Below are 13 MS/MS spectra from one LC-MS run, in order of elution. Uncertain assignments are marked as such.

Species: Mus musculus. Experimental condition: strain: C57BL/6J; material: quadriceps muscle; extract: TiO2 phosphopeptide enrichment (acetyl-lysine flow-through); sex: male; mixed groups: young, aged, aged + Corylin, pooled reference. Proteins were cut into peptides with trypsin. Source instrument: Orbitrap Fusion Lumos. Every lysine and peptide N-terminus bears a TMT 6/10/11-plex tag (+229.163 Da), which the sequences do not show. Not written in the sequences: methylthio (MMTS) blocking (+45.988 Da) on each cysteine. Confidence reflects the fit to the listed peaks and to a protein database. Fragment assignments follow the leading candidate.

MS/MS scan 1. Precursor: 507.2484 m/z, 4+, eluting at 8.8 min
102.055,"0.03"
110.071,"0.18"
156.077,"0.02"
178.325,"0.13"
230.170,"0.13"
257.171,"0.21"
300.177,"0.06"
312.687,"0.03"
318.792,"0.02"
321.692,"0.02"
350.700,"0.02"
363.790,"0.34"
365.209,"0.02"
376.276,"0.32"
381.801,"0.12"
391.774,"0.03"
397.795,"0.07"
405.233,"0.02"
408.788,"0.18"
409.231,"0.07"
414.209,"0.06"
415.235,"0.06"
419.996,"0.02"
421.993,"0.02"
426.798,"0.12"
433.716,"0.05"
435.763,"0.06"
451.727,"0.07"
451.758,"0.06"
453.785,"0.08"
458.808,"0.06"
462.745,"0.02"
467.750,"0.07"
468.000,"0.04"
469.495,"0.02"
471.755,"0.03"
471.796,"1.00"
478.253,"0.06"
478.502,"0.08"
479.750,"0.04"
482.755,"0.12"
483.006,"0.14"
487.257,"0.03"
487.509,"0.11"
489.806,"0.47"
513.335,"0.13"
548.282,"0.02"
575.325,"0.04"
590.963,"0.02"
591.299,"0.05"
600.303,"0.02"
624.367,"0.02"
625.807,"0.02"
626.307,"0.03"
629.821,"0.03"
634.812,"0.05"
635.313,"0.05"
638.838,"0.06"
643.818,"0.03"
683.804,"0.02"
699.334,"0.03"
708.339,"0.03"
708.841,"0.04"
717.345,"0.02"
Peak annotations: 376.276 [y1 +K], 513.335 [y2 +H], 257.171 [y2^2], 321.692 [y3^2 +E], 365.209 [y4^2 +S], 624.367 [y3-H2O], 312.687 [y3-H2O^2], 300.177 [b4-H3PO4^2], 350.700 [b5-H3PO4^2], 462.745 [b7-H3PO4^2], 600.303 [b10-H3PO4^2], 643.818 [b11-H3PO4^2], 683.804 [b11-H2O^2], 708.339 [b12-H3PO4^2], 482.755 [precursor-H3PO4^4], 102.055 [Imm-E], 110.071 [Imm-H], 230.170 [intact tag], 483.006 [precursor-H3PO4^4 isotope], 708.841 [b12-H3PO4^2 isotope]
Possible identities:
  SRGS(+79.97)THSTSSSEHK	low
  S(+79.97)RGSTHSTSSSEHK	low
  SRGST(+79.97)HSTSSSEHK	very low
Protein: Trafficking protein particle complex subunit 10 (Trappc10, Q3TLI0) | Residues: 1205-1218

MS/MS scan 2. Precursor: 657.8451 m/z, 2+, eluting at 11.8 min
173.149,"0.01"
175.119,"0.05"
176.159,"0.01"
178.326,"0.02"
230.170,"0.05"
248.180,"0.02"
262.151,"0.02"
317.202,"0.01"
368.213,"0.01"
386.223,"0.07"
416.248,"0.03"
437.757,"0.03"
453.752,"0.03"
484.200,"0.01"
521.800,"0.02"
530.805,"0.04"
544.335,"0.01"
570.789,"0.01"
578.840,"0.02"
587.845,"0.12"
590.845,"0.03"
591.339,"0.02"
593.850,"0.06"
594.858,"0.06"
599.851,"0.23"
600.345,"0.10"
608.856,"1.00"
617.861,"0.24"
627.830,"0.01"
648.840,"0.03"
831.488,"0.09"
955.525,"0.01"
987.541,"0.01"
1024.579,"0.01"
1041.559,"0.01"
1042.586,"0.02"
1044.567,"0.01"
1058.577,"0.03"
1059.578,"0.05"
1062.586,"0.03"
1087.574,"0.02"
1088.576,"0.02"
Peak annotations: 175.119 [y1 +R], 831.488 [y5], 416.248 [y5^2], 317.202 [b1 +S], 484.200 [b2 +S(+79.97)], 570.789 [b6^2], 386.223 [b2-H3PO4], 1042.586 [b6-H3PO4], 521.800 [b6-H3PO4^2], 608.856 [precursor-H3PO4^2], 648.840 [precursor-H2O^2], 230.170 [intact tag]
Possible identities:
  SS(+79.97)PSKDR	high
Calculated monoisotopic mass: 1313.6746 Da | Intensity explained: 52% | Backbone bonds with an ion: 3 of 6 | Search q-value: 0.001 | Protein: Probable ATP-dependent RNA helicase DDX23 (Ddx23, D3Z0M9) | Residues: 37-43

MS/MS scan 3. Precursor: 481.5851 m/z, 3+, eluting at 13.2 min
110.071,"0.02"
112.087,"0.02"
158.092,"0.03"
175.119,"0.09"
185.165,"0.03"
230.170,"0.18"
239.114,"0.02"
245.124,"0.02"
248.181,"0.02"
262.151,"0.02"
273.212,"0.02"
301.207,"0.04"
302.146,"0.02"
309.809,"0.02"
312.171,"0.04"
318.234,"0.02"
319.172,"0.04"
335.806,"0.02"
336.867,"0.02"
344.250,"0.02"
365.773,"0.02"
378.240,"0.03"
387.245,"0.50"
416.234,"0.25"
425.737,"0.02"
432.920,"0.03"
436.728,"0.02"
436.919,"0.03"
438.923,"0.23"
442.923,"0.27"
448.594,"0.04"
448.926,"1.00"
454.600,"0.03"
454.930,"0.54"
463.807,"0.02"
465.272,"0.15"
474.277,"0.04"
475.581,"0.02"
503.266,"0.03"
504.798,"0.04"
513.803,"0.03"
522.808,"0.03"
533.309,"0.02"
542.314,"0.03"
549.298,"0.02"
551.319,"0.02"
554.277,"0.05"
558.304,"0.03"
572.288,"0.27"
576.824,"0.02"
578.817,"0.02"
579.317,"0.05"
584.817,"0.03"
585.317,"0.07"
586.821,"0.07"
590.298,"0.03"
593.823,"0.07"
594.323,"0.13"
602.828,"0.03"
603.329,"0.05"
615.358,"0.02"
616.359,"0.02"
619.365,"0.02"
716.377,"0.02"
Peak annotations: 175.119 [y1 +R], 262.151 [y2 +S], 319.172 [y3 +G], 387.245 [y5^2 +PK], 301.207 [b1 +A], 416.234 [b2 +D], 503.266 [b3 +S], 158.092 [y1-NH3], 245.124 [y2-NH3], 302.146 [y3-NH3], 378.240 [y5-H2O^2], 465.272 [y7-H3PO4^2], 572.288 [b4-H3PO4], 513.803 [b6-H3PO4^2], 554.277 [b6-NH3^2], 542.314 [b7-H3PO4^2], 273.212 [a1], 448.926 [precursor-H3PO4^3], 475.581 [precursor-H2O^3], 112.087 [Imm-R-NH3], 230.170 [intact tag]
Possible identities:
  ADSS(+79.97)PKGSR	very high
Calculated monoisotopic mass: 1441.7332 Da | Intensity explained: 55% | Backbone bonds with an ion: 7 of 8 | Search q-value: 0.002 | Protein: Rho GTPase-activating protein 23 (Arhgap23, Q69ZH9) | Residues: 836-844

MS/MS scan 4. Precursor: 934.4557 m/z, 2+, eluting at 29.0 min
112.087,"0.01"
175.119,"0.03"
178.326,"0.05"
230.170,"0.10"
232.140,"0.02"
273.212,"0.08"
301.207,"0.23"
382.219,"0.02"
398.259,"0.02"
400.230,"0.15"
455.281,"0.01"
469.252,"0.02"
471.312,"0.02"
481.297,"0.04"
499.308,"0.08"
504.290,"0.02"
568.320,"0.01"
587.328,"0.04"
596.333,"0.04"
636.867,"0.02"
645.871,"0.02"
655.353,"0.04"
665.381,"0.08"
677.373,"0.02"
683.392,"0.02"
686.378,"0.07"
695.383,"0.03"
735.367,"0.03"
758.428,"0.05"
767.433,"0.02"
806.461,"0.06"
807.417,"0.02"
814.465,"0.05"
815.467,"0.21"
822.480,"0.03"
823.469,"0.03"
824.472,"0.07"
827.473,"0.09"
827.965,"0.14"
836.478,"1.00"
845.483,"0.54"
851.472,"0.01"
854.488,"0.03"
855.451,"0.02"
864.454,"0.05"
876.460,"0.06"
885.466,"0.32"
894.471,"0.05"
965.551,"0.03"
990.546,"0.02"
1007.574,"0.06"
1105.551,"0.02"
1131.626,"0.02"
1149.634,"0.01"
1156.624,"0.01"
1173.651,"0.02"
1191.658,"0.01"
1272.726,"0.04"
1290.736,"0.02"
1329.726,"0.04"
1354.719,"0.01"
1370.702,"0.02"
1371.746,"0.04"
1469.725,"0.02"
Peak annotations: 175.119 [y1 +R], 232.140 [y2 +G], 400.230 [y4 +PA], 1105.551 [y10], 301.207 [b1 +A], 398.259 [b2 +P], 382.219 [y4-H2O], 469.252 [y5-H3PO4], 568.320 [y6-H3PO4], 655.353 [y7-H3PO4], 1007.574 [y10-H3PO4], 504.290 [y10-H3PO4^2], 1191.658 [y12-H3PO4], 596.333 [y12-H3PO4^2], 1469.725 [y14-H3PO4], 735.367 [y14-H3PO4^2], 481.297 [b3-H3PO4], 665.381 [b5-H3PO4], 1370.702 [b11-H3PO4], 273.212 [a1], 885.466 [precursor-H3PO4^2], 112.087 [Imm-R-NH3], 230.170 [intact tag]
Possible identities:
  APT(+79.97)PSPVRSVS(+79.97)PAGR	low
  APTPS(+79.97)PVRSVS(+79.97)PAGR	very low
Protein: Titin (Ttn, A2ASS6) | Residues: 297-311

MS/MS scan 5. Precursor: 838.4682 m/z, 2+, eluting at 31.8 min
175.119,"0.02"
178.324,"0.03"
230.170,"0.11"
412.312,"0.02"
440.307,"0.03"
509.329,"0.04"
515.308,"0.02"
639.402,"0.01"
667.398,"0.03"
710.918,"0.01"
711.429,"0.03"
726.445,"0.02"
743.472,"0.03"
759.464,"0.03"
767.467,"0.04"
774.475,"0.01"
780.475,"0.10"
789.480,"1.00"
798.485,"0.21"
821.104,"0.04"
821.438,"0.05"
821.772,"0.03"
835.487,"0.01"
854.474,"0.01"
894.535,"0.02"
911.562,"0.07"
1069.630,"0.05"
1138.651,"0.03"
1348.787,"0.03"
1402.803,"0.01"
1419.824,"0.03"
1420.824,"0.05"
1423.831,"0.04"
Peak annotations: 175.119 [y1 +R], 743.472 [y4 +PNK], 911.562 [y6 +PA], 1069.630 [y8 +GT], 440.307 [b2 +PL], 726.445 [y4-NH3], 894.535 [y6-NH3], 1138.651 [y9-H3PO4], 509.329 [b3-H3PO4], 667.398 [b5-H3PO4], 835.487 [b7-H3PO4], 412.312 [a2], 789.480 [precursor-H3PO4^2], 230.170 [intact tag]
Possible identities:
  PLS(+79.97)GTPAPNKR	very high
Calculated monoisotopic mass: 1674.9224 Da | Intensity explained: 65% | Backbone bonds with an ion: 5 of 10 | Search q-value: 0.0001 | Protein: Myozenin-1 (Myoz1, Q9JK37) | Residues: 2-12

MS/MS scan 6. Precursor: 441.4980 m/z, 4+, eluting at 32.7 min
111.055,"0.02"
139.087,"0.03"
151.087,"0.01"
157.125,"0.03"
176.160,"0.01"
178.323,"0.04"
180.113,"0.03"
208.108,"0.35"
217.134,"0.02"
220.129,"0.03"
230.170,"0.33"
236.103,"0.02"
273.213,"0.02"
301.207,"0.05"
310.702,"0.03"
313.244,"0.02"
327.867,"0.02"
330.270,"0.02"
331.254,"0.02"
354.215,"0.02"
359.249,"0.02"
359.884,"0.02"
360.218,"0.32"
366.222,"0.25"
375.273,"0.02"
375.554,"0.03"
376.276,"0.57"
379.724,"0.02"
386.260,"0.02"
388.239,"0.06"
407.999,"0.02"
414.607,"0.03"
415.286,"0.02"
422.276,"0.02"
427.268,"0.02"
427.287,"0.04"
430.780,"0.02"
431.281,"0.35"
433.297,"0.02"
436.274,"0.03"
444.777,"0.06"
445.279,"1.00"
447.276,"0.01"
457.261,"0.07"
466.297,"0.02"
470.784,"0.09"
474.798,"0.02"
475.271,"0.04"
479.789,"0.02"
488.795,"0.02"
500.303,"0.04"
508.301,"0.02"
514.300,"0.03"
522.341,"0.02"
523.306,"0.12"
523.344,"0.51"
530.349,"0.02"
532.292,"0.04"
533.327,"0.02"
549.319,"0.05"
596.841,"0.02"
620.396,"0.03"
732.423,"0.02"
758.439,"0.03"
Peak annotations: 376.276 [y1 +K], 523.344 [y2 +F], 620.396 [y3 +P], 310.702 [y3^2], 301.207 [b1 +A], 388.239 [b2 +S], 475.271 [b3 +S], 532.292 [b4 +G], 445.279 [b5^2 +K], 488.795 [b6^2 +S], 359.249 [y1-NH3], 457.261 [b3-H2O], 436.274 [b5-H2O^2], 479.789 [b6-H2O^2], 523.306 [b7-H3PO4^2], 273.213 [a1], 447.276 [a3], 415.286 [int(GK)], 230.170 [intact tag]
Possible identities:
  ASSGKSS(+79.97)PFK	moderate
  ASSGKS(+79.97)SPFK	very low
Protein: Caveolae-associated protein 2 (Cavin2, Q63918) | Residues: 282-291

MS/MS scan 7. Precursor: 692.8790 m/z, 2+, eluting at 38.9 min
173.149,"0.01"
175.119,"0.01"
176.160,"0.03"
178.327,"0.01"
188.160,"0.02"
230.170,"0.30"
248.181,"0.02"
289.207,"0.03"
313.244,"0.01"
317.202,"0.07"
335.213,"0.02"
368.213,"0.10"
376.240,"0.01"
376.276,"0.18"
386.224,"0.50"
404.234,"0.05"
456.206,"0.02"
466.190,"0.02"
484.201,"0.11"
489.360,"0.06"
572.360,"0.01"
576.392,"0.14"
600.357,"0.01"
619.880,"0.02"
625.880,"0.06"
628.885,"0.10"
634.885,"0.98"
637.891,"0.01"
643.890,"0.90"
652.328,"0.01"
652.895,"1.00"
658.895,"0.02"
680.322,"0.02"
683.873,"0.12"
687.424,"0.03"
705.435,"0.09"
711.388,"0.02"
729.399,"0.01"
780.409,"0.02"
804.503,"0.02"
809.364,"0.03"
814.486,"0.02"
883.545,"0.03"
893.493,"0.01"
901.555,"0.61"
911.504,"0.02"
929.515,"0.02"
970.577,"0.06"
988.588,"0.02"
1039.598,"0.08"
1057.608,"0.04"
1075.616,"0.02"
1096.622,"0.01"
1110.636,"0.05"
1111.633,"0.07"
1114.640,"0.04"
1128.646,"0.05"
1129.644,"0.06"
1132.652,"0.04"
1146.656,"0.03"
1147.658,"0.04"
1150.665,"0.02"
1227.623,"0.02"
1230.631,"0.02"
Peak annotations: 376.276 [y1 +K], 489.360 [y2 +L], 576.392 [y3 +S], 705.435 [y4 +E], 804.503 [y5 +V], 901.555 [y6 +P], 317.202 [b1 +S], 484.201 [b2 +S(+79.97)], 680.322 [b4 +PV], 809.364 [b5 +E], 687.424 [y4-H2O], 883.545 [y6-H2O], 970.577 [y7-H3PO4], 386.224 [b2-H3PO4], 466.190 [b2-H2O], 711.388 [b5-H3PO4], 911.504 [b7-H3PO4], 289.207 [a1], 456.206 [a2], 652.328 [a4], 643.890 [precursor-H3PO4^2], 683.873 [precursor-H2O^2], 230.170 [intact tag]
Possible identities:
  SS(+79.97)PVESLK	very high
Calculated monoisotopic mass: 1383.7416 Da | Intensity explained: 52% | Backbone bonds with an ion: 7 of 7 | Protein: Eukaryotic translation initiation factor 4E transporter (Eif4enif1, Q9EST3) | Residues: 76-83

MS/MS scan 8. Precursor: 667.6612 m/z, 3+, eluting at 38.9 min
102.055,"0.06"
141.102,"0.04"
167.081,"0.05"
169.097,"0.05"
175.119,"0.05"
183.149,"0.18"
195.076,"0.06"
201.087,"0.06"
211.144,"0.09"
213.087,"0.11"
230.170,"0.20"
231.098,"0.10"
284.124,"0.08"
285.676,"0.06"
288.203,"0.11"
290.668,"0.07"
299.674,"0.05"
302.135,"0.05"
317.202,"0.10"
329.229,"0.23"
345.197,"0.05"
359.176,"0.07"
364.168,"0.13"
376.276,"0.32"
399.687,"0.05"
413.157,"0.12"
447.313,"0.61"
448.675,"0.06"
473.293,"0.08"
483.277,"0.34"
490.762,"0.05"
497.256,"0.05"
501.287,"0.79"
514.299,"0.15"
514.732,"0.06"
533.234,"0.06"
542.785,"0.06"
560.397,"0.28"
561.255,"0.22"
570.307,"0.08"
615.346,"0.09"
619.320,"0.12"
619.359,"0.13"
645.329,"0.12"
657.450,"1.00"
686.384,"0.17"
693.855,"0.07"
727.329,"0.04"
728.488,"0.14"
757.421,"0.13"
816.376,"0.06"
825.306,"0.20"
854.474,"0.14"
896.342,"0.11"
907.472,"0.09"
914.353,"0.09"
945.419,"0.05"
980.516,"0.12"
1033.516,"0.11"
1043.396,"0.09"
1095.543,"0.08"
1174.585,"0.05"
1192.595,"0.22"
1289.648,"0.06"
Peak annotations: 376.276 [y1 +K], 447.313 [y2 +A], 560.397 [y3 +L], 657.450 [y4 +P], 329.229 [y4^2], 728.488 [y5 +A], 345.197 [b1 +D], 914.353 [b6], 1043.396 [b7 +E], 561.255 [b3-H3PO4], 825.306 [b5-H2O], 816.376 [b6-H3PO4], 896.342 [b6-H2O], 945.419 [b7-H3PO4], 317.202 [a1], 284.124 [int(AET-H2O)], 302.135 [int(AET)], 102.055 [Imm-E], 230.170 [intact tag]
Possible identities:
  DM(+15.99)S(+79.97)PSAETEAPLAK	very high
Calculated monoisotopic mass: 1999.9579 Da | Intensity explained: 44% | Backbone bonds with an ion: 8 of 13 | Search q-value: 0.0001 | Protein: Microtubule-associated protein 4 (Map4, P27546) | Residues: 515-528

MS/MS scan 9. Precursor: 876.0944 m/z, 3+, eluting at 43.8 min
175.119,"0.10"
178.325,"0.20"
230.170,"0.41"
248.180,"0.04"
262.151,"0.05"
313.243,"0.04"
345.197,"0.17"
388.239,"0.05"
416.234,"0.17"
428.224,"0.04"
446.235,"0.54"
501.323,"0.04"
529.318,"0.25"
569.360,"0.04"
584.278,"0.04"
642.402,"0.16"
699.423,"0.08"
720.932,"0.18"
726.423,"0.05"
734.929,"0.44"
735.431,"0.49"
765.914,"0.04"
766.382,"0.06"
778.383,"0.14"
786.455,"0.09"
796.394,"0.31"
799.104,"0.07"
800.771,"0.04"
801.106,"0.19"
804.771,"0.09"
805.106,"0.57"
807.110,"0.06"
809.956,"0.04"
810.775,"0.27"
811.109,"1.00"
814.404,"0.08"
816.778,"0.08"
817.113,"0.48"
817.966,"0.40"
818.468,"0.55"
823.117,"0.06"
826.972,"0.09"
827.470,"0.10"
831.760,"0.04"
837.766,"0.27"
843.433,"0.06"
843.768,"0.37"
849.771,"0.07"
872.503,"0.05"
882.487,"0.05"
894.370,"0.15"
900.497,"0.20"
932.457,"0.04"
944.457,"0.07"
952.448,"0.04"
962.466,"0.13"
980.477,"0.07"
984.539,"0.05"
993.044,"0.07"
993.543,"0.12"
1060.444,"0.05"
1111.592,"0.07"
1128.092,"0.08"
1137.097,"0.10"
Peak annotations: 175.119 [y1 +R], 262.151 [y2 +S], 446.235 [y4 +PS], 894.370 [y8], 345.197 [b1 +D], 416.234 [b2 +A], 529.318 [b3 +L], 642.402 [b4 +L], 699.423 [b5 +G], 786.455 [b6 +S], 900.497 [b7 +N], 1111.592 [b9 +PN], 734.929 [b10^2 +K], 428.224 [y4-H2O], 796.394 [y8-H3PO4], 1060.444 [y10-H3PO4], 766.382 [y12-H3PO4^2], 882.487 [b7-H2O], 726.423 [b10-NH3^2], 817.966 [b12-H3PO4^2], 388.239 [a2], 501.323 [a3], 872.503 [a7], 843.433 [precursor-H3PO4^3], 569.360 [int(PNK)], 230.170 [intact tag], 735.431 [b10^2 isotope], 818.468 [b12-H3PO4^2 isotope]
Possible identities:
  DALLGSNPNKPS(+79.97)PPSS(+79.97)PSSR	high
  DALLGSNPNKPS(+79.97)PPS(+79.97)SPSSR	very low
Calculated monoisotopic mass: 2625.2607 Da | Intensity explained: 49% | Backbone bonds with an ion: 13 of 19 | Protein: Myomesin-1 (Myom1, Q62234) | Residues: 852-871

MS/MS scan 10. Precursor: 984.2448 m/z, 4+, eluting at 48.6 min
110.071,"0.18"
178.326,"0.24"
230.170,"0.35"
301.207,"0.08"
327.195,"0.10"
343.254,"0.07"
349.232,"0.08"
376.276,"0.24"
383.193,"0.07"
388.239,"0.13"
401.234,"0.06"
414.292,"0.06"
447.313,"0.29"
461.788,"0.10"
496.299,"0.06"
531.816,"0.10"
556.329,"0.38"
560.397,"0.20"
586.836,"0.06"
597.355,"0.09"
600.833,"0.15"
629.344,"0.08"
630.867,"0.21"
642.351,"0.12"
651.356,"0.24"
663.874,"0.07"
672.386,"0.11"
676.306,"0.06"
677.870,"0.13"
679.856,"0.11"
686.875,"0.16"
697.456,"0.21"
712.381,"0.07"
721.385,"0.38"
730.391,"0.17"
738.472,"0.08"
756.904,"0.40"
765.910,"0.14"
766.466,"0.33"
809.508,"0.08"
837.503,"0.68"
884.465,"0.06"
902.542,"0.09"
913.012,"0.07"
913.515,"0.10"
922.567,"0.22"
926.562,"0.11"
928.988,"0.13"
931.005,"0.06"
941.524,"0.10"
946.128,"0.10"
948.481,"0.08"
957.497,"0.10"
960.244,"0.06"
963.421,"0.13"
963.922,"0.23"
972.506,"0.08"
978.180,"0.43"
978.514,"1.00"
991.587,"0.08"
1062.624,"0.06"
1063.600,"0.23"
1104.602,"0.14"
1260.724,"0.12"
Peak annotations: 376.276 [y1 +K], 447.313 [y2 +A], 560.397 [y3 +L], 697.456 [y4 +H], 349.232 [y4^2], 922.567 [y6 +PQ], 461.788 [y6^2], 679.856 [y10^2], 301.207 [b1 +A], 388.239 [b2 +S], 556.329 [b4 +PA], 766.466 [b6 +PL], 837.503 [b7 +A], 1063.600 [b9 +PE], 600.833 [b10^2 +H], 651.356 [b11^2 +T], 686.875 [b12^2 +A], 730.391 [b13^2 +S], 765.910 [b14^2 +A], 928.988 [b18^2], 957.497 [b19^2 +G], 991.587 [y7-H3PO4], 496.299 [y7-H3PO4^2], 1062.624 [y8-H3PO4], 531.816 [y8-H3PO4^2], 1260.724 [y10-H3PO4], 630.867 [y10-H3PO4^2], 642.351 [b11-H2O^2], 677.870 [b12-H2O^2], 721.385 [b13-H2O^2], 756.904 [b14-H2O^2], 884.465 [b17-H2O^2], 738.472 [a6], 809.508 [a7], 383.193 [int(PGVE)], 110.071 [Imm-H], 230.170 [intact tag]
Possible identities:
  ASPAPLAPEHTASAPSAAGPGVEVT(+79.97)PTAS(+79.97)PQHLAK	high
Calculated monoisotopic mass: 3932.9480 Da | Intensity explained: 64% | Backbone bonds with an ion: 19 of 34 | Protein: Transforming, acidic coiled-coil containing protein 2 (Tacc2, E9Q8T1) | Residues: 1802-1836

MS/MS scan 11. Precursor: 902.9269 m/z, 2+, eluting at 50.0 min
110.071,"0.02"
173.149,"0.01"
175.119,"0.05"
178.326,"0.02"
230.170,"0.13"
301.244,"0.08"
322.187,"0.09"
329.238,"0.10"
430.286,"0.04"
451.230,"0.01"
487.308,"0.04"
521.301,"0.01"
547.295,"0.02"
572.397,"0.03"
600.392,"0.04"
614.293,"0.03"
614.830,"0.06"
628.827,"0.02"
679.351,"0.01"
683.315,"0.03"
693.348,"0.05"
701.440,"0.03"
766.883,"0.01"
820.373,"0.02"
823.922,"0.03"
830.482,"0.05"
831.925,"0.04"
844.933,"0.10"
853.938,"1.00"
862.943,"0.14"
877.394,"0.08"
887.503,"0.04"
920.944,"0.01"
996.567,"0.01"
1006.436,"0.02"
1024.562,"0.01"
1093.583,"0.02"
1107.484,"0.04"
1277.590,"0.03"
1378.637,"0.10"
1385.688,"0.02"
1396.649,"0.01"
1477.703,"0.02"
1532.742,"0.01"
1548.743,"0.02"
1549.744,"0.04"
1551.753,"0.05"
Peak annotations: 175.119 [y1 +R], 322.187 [y2 +F], 451.230 [y3 +E], 614.293 [y4 +Y], 329.238 [b1 +V], 430.286 [b2 +T], 487.308 [b3 +G], 600.392 [b4 +L], 701.440 [b5 +T], 830.482 [b6 +E], 887.503 [b7 +G], 1024.562 [b8 +H], 683.315 [y5-H3PO4], 820.373 [y6-H3PO4], 877.394 [y7-H3PO4], 1006.436 [y8-H3PO4], 1107.484 [y9-H3PO4], 1277.590 [y11-H3PO4], 1378.637 [y12-H3PO4], 1093.583 [b9-H3PO4], 547.295 [b9-H3PO4^2], 628.827 [b10-H3PO4^2], 1385.688 [b11-H3PO4], 693.348 [b11-H3PO4^2], 766.883 [b12-H3PO4^2], 301.244 [a1], 572.397 [a4], 996.567 [a8], 853.938 [precursor-H3PO4^2], 110.071 [Imm-H], 230.170 [intact tag]
Possible identities:
  VTGLTEGHS(+79.97)YEFR	very high
Calculated monoisotopic mass: 1803.8396 Da | Intensity explained: 80% | Backbone bonds with an ion: 12 of 12 | Protein: Titin (Ttn, A2ASS6) | Residues: 26752-26764

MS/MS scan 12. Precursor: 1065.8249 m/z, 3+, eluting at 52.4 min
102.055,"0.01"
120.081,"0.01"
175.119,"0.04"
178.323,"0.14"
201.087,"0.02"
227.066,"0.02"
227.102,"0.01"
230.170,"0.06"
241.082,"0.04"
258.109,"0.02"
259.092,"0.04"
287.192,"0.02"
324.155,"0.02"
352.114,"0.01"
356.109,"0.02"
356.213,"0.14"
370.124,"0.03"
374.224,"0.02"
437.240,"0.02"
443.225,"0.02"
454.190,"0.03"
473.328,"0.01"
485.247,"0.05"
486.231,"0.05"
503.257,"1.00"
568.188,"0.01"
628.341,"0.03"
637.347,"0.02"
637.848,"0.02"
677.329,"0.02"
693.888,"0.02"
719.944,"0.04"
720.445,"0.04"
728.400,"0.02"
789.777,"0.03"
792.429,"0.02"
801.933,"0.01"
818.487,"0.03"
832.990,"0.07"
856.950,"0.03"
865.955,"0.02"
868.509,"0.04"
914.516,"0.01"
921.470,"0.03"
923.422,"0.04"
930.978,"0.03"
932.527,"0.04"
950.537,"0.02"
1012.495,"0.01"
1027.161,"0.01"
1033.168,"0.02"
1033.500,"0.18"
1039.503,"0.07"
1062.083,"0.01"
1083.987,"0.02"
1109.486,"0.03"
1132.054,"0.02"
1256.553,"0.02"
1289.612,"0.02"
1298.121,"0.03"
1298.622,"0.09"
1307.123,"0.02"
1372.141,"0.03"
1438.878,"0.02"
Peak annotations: 175.119 [y1 +R], 503.257 [y5], 923.422 [y9], 1109.486 [y11 +GE], 1256.553 [y12 +F], 287.192 [b1 +G], 454.190 [b2 +S(+79.97)], 677.329 [b10^2], 485.247 [y5-H2O], 486.231 [y5-NH3], 356.213 [b2-H3PO4], 932.527 [b7-H3PO4], 1012.495 [b7-H2O], 628.341 [b10-H3PO4^2], 728.400 [b12-H3PO4^2], 792.429 [b13-H3PO4^2], 856.950 [b14-H3PO4^2], 921.470 [b15-H3PO4^2], 1298.121 [b22-H3PO4^2], 1033.168 [precursor-H3PO4^3], 227.102 [int(PE)], 241.082 [int(EE-H2O)], 258.109 [int(QE)], 259.092 [int(EE)], 324.155 [int(PPE)], 437.240 [int(PPEL)], 102.055 [Imm-E], 120.081 [Imm-F], 230.170 [intact tag]
Possible identities:
  GS(+79.97)PVRHSPPELSQEEFGESFADPGSSR	moderate
  GSPVRHSPPELS(+79.97)QEEFGESFADPGSSR	very low
  GSPVRHS(+79.97)PPELSQEEFGESFADPGSSR	very low
Protein: Protein transport protein Sec16A (Sec16a, E9QAT4) | Residues: 2052-2078

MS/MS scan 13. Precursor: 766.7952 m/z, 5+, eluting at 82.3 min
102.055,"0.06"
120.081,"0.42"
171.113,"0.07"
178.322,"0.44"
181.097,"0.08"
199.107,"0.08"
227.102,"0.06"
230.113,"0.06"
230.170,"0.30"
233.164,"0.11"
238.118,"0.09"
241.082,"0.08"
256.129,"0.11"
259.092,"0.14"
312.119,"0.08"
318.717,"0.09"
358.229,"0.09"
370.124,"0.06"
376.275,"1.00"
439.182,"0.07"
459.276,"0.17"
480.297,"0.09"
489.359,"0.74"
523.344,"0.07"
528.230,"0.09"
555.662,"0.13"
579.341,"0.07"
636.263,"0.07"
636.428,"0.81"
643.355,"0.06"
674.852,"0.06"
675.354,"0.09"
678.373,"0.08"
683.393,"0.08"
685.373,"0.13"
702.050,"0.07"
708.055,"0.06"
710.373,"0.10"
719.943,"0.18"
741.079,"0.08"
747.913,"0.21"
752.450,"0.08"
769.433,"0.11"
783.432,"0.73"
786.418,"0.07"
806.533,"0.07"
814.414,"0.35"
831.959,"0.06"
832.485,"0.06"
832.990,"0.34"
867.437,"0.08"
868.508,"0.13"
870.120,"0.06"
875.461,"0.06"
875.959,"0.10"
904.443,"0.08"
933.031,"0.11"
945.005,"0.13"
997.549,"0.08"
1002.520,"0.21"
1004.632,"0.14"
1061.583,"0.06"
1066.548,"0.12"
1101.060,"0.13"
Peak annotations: 376.275 [y1 +K], 489.359 [y2 +L], 636.428 [y3 +F], 318.717 [y3^2], 806.533 [y5 +GI], 1004.632 [y7 +PT], 358.229 [b1 +Q], 459.276 [b2 +T], 685.373 [b4 +PE], 814.414 [b5 +E], 683.393 [b8^2 +PPK], 747.913 [b9^2 +E], 783.432 [b10^2 +A], 831.959 [b11^2 +P], 945.005 [b13^2 +PE], 1002.520 [b14^2 +D], 1066.548 [b15^2 +Q], 1101.060 [b16-H3PO4^2], 786.418 [a5], 171.113 [int(GI)], 181.097 [int(TP-H2O)], 199.107 [int(TP)], 227.102 [int(PE)], 238.118 [int(PTG-H2O)], 241.082 [int(EE-H2O)], 256.129 [int(PTG)], 259.092 [int(EE)], 439.182 [int(PPED)], 528.230 [int(PTAEE)], 752.450 [int(PPKEA)], 102.055 [Imm-E], 120.081 [Imm-F], 230.170 [intact tag]
Possible identities:
  QTPEEPPKEAPPEDQS(+79.97)PTAEEPTGIFLK	high
Calculated monoisotopic mass: 3828.9319 Da | Intensity explained: 69% | Backbone bonds with an ion: 16 of 27 | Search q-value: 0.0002 | Protein: Myosin-binding protein C, fast-type (Mybpc2, Q5XKE0) | Residues: 25-52